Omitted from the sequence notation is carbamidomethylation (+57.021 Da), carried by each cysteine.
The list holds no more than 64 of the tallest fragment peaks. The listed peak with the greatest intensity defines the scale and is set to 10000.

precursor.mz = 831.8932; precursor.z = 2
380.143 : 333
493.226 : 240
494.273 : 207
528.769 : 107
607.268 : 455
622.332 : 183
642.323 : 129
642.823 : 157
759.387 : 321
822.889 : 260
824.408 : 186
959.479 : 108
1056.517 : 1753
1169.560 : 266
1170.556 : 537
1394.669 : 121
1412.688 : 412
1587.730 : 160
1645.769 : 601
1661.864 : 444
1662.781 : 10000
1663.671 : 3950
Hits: {"SYELNPEAHQGVYR": "99%"}
Elemental formula: C73H107N21O24
Calculated monoisotopic mass: 1661.7798 Da
Precursor error: -4.8 ppm
Explained intensity: 73%
Bonds covered: 8 of 13
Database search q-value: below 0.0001
Labelled peaks: 494.273 (y4) | 622.332 (y5) | 759.387 (y6) | 959.479 (y8) | 1056.517 (y9) | 528.769 (y9++) | 1170.556 (y10) | 642.323 (y11++) | 1412.688 (y12) | 380.143 (b3) | 493.226 (b4) | 607.268 (b5) | 1394.669 (y12-H2O) | 822.889 (prec-H2O++) | 1662.781 (prec) | 642.823 (y11++ isotope)

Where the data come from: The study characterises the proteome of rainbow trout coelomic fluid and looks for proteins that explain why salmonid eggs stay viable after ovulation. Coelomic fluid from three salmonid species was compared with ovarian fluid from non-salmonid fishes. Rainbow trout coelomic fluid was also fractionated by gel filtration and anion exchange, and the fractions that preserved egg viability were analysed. Peptides were generated by digestion with trypsin. Instrument | timsTOF Pro.